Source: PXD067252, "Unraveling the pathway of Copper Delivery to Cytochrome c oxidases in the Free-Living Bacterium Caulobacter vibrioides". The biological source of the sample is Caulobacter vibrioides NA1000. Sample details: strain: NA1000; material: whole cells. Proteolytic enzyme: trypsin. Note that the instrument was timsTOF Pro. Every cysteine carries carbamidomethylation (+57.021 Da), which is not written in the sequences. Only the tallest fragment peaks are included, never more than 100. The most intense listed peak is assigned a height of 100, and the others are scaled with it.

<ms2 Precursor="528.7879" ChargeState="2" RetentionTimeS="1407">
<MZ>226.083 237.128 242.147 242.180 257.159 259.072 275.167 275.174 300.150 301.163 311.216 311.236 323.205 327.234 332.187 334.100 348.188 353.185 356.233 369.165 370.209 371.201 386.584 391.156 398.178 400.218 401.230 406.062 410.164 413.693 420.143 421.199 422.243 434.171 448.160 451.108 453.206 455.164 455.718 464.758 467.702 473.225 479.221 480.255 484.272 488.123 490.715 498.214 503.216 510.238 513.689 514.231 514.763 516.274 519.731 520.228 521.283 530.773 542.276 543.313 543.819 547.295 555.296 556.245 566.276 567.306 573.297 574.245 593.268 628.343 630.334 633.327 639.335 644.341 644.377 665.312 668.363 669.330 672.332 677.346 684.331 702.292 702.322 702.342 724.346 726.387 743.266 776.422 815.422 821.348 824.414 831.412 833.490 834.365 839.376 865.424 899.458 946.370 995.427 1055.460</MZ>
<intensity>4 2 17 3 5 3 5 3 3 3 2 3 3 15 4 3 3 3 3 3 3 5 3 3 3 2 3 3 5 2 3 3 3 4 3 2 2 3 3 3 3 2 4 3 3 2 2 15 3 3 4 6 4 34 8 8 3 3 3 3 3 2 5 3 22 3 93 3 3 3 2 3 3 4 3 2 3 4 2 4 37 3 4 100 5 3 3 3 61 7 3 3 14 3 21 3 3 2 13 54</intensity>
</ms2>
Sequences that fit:
#1 GALIEGPSGAGK	99%
Modified residues: none
Formula: C45H77N13O16
Calculated mass: 1055.5611 Da
Share of listed intensity explained: 47%
Backbone bonds with an ion: 7 of 11
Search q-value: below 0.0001
Protein's organism: Caulobacter vibrioides
Peak identities:
- 242.147: b3
- 257.159: y3-H2O
- 275.174: y3
- 332.187: y4
- 464.758: y10 2+
- 484.272: b5
- 516.274: y6
- 555.296: y7-H2O
- 573.297: y7
- 684.331: y8-H2O
- 702.342: y8
- 815.422: y9